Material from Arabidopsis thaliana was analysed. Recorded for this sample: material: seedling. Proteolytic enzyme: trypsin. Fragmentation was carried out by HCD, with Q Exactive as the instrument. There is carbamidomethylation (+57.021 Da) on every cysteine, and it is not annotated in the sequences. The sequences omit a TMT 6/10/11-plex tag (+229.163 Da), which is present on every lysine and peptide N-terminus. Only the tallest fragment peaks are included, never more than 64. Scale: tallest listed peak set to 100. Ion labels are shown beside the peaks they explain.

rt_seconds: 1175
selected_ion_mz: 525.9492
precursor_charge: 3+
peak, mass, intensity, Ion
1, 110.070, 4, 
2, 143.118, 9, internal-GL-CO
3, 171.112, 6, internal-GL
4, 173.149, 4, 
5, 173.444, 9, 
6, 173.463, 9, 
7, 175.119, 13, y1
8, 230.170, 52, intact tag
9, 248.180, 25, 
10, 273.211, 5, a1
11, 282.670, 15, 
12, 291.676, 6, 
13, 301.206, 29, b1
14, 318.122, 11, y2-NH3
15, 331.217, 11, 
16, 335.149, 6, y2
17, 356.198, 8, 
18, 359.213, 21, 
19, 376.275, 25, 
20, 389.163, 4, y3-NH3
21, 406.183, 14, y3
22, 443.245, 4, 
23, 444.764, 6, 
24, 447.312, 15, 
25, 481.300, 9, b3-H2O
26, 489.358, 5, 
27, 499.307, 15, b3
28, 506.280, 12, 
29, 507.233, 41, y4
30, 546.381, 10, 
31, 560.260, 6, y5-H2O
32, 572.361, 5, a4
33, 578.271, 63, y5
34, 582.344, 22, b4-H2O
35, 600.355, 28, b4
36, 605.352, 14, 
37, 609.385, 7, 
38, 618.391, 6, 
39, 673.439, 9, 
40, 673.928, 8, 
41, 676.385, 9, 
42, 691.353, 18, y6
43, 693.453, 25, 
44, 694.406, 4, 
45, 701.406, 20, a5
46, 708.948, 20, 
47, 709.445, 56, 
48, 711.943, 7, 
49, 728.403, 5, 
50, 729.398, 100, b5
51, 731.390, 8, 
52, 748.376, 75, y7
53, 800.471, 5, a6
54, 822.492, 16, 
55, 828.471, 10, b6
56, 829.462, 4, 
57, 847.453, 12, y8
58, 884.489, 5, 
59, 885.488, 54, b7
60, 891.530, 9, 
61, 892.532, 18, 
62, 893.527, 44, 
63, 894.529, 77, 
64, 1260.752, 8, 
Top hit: APTTEVGLATACR - 99%
Elemental formula: C63[13C]4H115N18[15N]O22S; Intensity explained: 54%; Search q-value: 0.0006; Measured neutral mass: 1574.826 Da; Residues the ladder does not order: P2-T3